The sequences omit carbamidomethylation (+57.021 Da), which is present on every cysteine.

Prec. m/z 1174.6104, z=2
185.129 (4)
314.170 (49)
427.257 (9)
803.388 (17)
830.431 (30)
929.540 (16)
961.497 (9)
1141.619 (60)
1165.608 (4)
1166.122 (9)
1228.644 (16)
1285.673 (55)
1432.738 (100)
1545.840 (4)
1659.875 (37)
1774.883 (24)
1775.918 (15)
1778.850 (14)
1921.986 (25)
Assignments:
y8: 929.540
y10 +PD: 1141.619
y11 +S: 1228.644
y12 +G: 1285.673
y13 +F: 1432.738
y14 +I: 1545.840
y16 +GG: 1659.875
y16 2+: 830.431
y17 +D: 1774.883
y18 +F: 1921.986
y18 2+: 961.497
b2 +LA: 185.129
b3 +E: 314.170
b4 +I: 427.257
b8: 803.388
precursor-H2O 2+: 1165.608
Matches:
1) LAEIFDGGIFGSPDAKEEIIAR (99%)
Modified residues: none
Elemental formula: C106H166N26O34
Calculated mass: 2347.2060 Da
Protein: phosphoglycolate phosphatase (PP_1789, Q88LY7)
Organism: Pseudomonas putida
Residues the ladder does not order: L1-A2, P13-D14, A15-R22

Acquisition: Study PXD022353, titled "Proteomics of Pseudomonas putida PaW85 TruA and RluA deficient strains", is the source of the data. Sample source (organism): Pseudomonas putida KT2440. Experimental condition: strain: PaW85 (KT2440 isogenic); material: whole cells; genotype: rluA deletion; medium: M9 glucose + casamino acids; time: mid-log phase. Enzyme used for proteolysis: trypsin. The mass spectrometer was LTQ Orbitrap XL.